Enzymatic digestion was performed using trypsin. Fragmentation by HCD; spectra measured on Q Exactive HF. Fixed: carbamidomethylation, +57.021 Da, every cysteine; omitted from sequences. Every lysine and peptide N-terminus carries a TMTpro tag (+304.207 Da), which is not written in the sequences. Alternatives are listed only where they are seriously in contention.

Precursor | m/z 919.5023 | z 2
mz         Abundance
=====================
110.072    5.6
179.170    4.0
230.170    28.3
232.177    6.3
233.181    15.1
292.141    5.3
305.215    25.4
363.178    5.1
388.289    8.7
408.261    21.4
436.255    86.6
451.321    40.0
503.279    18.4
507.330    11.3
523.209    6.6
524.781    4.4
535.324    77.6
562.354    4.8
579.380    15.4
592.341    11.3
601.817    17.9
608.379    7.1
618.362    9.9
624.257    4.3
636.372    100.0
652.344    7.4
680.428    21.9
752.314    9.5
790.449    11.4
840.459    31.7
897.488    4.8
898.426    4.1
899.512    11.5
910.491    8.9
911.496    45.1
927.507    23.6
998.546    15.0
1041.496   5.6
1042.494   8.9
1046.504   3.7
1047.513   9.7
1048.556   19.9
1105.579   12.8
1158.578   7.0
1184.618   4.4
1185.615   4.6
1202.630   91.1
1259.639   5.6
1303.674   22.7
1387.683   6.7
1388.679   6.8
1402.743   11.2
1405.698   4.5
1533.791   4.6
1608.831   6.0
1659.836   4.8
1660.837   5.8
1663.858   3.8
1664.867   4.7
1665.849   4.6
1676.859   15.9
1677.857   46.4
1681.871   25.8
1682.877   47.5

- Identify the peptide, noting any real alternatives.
  1) MVTPGHACTQK (confidence 0.99)

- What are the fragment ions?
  {"imm(H)": 110.072, "internal PGH": 292.141, "tag ion": 305.215, "internal PGHA": 363.178, "a1": 408.261, "b1": 436.255, "y1": 451.321, "a2": 507.330, "internal PGHAC": 523.209, "y6 2+": 524.781, "b2": 535.324, "y2-NH3": 562.354, "y2": 579.380, "y8 2+": 601.817, "a3": 608.379, "b3-H2O": 618.362, "internal PGHACT": 624.257, "b3": 636.372, "y9 2+": 652.344, "y3": 680.428, "b5": 790.449, "y4": 840.459, "a6": 899.512, "precursor-H2O 2+": 910.491, "y5": 911.496, "b6": 927.507, "b7": 998.546, "y6": 1048.556, "y7": 1105.579, "b8": 1158.578, "y8-H2O": 1184.618, "y8-NH3": 1185.615, "y8": 1202.630, "y9": 1303.674, "b10": 1387.683, "b10 isotope": 1388.679, "y10": 1402.743}

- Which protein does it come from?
  Fructose-bisphosphate aldolase A (ALDOA, P04075), residues 233 to 243.

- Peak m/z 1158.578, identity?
  Ion: b8. m/z: 1158.578. Corresponds to the first 8 residues (MVTPGHAC), charge 1+.

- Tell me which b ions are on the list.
  b1, b2, b3, b5, b6, b7, b8 and b10.

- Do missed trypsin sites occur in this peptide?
  Zero.